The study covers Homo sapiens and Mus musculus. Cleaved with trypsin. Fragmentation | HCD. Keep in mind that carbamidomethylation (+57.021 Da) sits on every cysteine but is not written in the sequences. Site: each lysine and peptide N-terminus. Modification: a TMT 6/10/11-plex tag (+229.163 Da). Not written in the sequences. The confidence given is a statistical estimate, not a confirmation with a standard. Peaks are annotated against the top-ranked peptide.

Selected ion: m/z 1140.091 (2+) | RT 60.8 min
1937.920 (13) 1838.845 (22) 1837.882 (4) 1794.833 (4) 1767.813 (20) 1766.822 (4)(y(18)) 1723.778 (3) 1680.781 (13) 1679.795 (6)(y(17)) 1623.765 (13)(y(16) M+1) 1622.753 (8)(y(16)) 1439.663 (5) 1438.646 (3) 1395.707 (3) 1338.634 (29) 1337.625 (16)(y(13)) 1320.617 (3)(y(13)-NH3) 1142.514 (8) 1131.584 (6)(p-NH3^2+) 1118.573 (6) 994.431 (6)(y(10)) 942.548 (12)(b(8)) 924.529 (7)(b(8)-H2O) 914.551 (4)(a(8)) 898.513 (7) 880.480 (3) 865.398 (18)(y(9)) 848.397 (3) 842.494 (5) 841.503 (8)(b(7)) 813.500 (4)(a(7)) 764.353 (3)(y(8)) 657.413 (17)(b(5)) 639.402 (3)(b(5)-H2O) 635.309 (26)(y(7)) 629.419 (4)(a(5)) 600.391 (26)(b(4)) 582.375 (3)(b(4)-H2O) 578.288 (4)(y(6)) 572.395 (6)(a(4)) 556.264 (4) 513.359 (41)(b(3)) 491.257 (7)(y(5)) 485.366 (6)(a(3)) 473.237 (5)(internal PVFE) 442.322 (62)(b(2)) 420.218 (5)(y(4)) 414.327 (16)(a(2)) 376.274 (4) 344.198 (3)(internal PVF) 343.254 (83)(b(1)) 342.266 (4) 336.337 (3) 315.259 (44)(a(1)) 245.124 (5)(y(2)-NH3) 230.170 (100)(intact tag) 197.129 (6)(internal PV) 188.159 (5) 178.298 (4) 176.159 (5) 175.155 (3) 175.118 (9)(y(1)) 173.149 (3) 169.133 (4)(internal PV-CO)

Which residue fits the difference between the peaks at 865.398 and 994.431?
Difference 129.033, in line with glutamate (E) (residue mass 129.043).

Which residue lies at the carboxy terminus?
Arginine, written R.

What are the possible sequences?
LVASGPSTPVFETEGSAGTSR
Estimated confidence: 99%

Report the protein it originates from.
Isoform 2 of CST complex subunit CTC1 (Ctc1, Q5SUQ9-2, Mus musculus), residues 814 to 834.

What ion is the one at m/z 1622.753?
m/z: 1622.753 | Ion: y(16) | Description: the last 16 residues (PSTPVFETEGSAGTSR), charge 1+

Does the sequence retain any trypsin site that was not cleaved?
It has none.

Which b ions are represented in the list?
b1, b2, b3, b4, b5, b7 and b8.